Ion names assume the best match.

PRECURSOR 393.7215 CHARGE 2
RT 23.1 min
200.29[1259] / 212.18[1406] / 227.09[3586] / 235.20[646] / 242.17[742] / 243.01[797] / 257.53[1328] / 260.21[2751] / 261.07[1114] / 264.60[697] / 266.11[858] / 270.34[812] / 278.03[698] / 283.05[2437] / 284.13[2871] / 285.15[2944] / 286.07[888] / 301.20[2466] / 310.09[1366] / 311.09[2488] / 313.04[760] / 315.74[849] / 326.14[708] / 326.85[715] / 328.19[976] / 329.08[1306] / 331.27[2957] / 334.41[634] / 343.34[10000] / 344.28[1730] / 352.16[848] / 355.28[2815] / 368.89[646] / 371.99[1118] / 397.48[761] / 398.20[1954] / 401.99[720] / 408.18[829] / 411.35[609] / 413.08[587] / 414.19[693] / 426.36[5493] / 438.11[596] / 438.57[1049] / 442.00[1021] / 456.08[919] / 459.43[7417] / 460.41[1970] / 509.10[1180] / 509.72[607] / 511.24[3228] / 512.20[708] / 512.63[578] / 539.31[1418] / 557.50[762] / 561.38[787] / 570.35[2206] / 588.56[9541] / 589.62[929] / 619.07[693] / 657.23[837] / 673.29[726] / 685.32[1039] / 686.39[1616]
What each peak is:
343.34 y7^2
588.56 y6
459.43 y5
331.27 y3
260.21 y2
460.41 y5 iso1
310.09 b3-18
685.32 y7
328.19 b3
589.62 y6 iso1
456.08 b5
242.17 y2-18
Shortlist: {"TPEGAALK": 0.99}
Modified residues: none; Intensity explained: 37%; Backbone bonds with an ion: 5 of 7

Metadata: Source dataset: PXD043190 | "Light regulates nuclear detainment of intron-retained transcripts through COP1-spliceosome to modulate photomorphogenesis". Material from Arabidopsis thaliana was analysed. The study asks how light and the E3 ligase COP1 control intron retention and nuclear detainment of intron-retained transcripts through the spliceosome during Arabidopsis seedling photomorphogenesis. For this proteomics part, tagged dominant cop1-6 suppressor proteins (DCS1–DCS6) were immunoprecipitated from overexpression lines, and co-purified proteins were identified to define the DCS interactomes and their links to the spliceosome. Sample conditions: genotype: DCS6 overexpression (YFP tag); treatment: immunoprecipitation bait DCS6 (YFP tag). The enzyme used for digestion was trypsin. Setup: Orbitrap Fusion, HCD. Expect fragment mass errors of up to 0.5 m/z.